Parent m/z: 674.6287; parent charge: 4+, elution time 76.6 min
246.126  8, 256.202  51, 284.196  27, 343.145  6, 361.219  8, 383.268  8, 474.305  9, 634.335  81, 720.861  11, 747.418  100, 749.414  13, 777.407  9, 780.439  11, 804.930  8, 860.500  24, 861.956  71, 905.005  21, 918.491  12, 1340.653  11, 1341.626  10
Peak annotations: y3 at 361.219; y4 at 474.305; y5 at 634.335; y6 at 747.418; y7 at 860.500; b2 at 284.196; b3 at 383.268; b14(2+) at 804.930; b15(2+) at 861.956; b16(2+) at 918.491; a2 at 256.202
Proposed peptide: (cam)-LLVDSKDDERVPALNLLIC(cam)LVSR
Match probability: 35%
Observed mass: 2694.486 Da

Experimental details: Taxonomy: Homo sapiens. Sample details: strain: HEK293T; material: cells; treatment: paclitaxel (mitotic arrest); time: mitosis; medium: DMEM with 10% fetal bovine serum; extract: anti-FLAG immunoprecipitation, in-gel digest. Proteolysis was carried out with trypsin. Which instrument and fragmentation? Q Exactive HF and HCD.